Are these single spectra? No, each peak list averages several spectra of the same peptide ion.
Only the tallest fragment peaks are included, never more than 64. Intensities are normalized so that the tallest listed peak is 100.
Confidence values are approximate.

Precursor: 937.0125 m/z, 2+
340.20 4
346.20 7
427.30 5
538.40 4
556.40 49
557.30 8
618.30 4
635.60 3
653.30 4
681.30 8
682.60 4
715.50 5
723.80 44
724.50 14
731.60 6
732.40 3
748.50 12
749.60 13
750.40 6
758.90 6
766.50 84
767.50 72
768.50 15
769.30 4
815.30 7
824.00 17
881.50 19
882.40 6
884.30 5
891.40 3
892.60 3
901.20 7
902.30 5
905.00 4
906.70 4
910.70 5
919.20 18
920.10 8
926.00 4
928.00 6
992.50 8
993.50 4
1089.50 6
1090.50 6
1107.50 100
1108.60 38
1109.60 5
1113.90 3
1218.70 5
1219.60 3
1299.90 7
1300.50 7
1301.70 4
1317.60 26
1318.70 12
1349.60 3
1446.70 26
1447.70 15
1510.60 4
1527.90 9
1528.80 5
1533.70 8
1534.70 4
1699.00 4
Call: ILLSPNQPEDPLPIGNR
Reliability: 0.99
Modified residues: none; Molecular formula: C83H137N23O26; Explained intensity: 64%; Backbone bonds with an ion: 10 of 16; Organism: Schizosaccharomyces pombe; Order not shown by the fragments: P8-E9, D10-L12, P13-I14, G15-N16
Assigned peaks: 1107.50 -> y10; 766.50 -> y7 or b7; 556.40 -> y5; 723.80 -> y13(2+); 1108.60 -> y10 13C; 1446.70 -> y13; 1317.60 -> b12; 881.50 -> y8; 824.00 -> y15(2+); 1447.70 -> y13 13C; 748.50 -> b7-H2O or y7-H2O; 1318.70 -> b12 13C; 1527.90 -> b14; 992.50 -> b9; 557.30 -> y5 13C; 1533.70 -> y14; 346.20 -> y3; 928.00 -> prec-H2O(2+); 882.40 -> y8 13C; 427.30 -> b4; 1528.80 -> b14 13C; 1699.00 -> b16; 618.30 -> y11(2+); 340.20 -> b3; 1534.70 -> y14 13C; 1349.60 -> y12

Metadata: The material is from Schizosaccharomyces pombe. Fragmentation method: CID. Fragment tolerance: 0.5 m/z.